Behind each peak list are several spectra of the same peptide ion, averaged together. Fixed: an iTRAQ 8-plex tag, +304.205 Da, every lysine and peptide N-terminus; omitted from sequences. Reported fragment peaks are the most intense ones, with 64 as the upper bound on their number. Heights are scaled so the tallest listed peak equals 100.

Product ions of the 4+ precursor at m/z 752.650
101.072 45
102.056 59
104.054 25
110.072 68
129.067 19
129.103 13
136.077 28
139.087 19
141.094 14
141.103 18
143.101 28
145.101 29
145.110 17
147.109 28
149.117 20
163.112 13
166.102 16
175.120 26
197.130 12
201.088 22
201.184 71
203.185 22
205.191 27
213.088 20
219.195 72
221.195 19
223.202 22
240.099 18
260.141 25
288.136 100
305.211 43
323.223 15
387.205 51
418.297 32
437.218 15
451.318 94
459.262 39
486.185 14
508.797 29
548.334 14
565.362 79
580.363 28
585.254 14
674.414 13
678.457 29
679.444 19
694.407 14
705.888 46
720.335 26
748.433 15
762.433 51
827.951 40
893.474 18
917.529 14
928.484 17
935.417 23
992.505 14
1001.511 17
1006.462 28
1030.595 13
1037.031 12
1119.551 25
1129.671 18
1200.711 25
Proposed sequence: LQQAGIDVSHGLMMSEAEQLNK, 0.98
Chemical formula: C114[13C]14H215N35[15N]2O41S2
Theoretical neutral mass: 3006.5728 Da
Share of listed intensity explained: 43%
Cleavages seen: 13 of 21
Source protein: Riboflavin biosynthesis protein RibD (ribD, P25539)
Species: Escherichia coli
Fragment assignments:
101.072 45 immonium Q
102.056 59 immonium E
104.054 25 immonium M
110.072 68 immonium H
129.067 19 ?
129.103 13 ?
136.077 28 ?
139.087 19 ?
141.094 14 ?
141.103 18 ?
143.101 28 ?
145.101 29 ?
145.110 17 ?
147.109 28 ?
149.117 20 ?
163.112 13 ?
166.102 16 ?
175.120 26 ?
197.130 12 ?
201.088 22 ?
201.184 71 ?
203.185 22 ?
205.191 27 ?
213.088 20 ?
219.195 72 ?
221.195 19 ?
223.202 22 ?
240.099 18 ?
260.141 25 ?
288.136 100 ?
305.211 43 tag ion
323.223 15 ?
387.205 51 ?
418.297 32 b1
437.218 15 ?
451.318 94 y1
459.262 39 y5-H2O^2
486.185 14 ?
508.797 29 ?
548.334 14 y2-NH3
565.362 79 y2
580.363 28 ?
585.254 14 ?
674.414 13 b3
678.457 29 y3
679.444 19 ?
694.407 14 ?
705.888 46 b11^2
720.335 26 ?
748.433 15 ?
762.433 51 b12^2
827.951 40 b13^2
893.474 18 b14^2
917.529 14 y5-H2O
928.484 17 b15-NH3^2
935.417 23 ?
992.505 14 b16-H2O^2
1001.511 17 b16^2
1006.462 28 ?
1030.595 13 b7
1037.031 12 b17^2
1119.551 25 ?
1129.671 18 b8
1200.711 25 ?

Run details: The sample was prepared from Escherichia coli. Fragmentation by HCD.